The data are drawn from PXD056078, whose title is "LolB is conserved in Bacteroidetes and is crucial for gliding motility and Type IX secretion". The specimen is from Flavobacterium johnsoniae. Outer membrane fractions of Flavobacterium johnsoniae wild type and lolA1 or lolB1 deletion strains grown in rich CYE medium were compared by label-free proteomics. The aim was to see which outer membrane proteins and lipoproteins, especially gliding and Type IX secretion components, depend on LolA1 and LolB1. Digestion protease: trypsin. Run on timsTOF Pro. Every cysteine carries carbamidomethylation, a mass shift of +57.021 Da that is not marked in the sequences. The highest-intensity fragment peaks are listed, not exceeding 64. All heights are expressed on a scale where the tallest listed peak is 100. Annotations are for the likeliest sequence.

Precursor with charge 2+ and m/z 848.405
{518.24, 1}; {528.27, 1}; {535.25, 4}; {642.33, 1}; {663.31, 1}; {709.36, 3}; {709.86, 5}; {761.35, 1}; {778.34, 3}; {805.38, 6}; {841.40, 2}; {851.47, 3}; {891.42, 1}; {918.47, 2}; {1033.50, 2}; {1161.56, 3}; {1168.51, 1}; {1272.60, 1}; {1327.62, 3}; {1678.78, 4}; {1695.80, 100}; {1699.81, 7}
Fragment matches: 642.33 = y5 | 805.38 = y6 | 918.47 = y7 | 1033.50 = y8 | 1161.56 = y9 | 709.36 = y11(2+) | 535.25 = b4 | 663.31 = b5 | 778.34 = b6 | 891.42 = b7 | 1168.51 = b9 | 1272.60 = y10-NH3 | 1695.80 = parent | 709.86 = y11(2+) 13C
Peptide call: YDKQQDIYNSFFK - confident
Modified residues: none
Calculated monoisotopic mass: 1694.7940 Da
Intensity explained: 85%
Cleavages seen: 7 of 12
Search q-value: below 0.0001
Taxon: Flavobacterium johnsoniae
Order taken from the database: Y1-D2, K3-Q4, S10-K13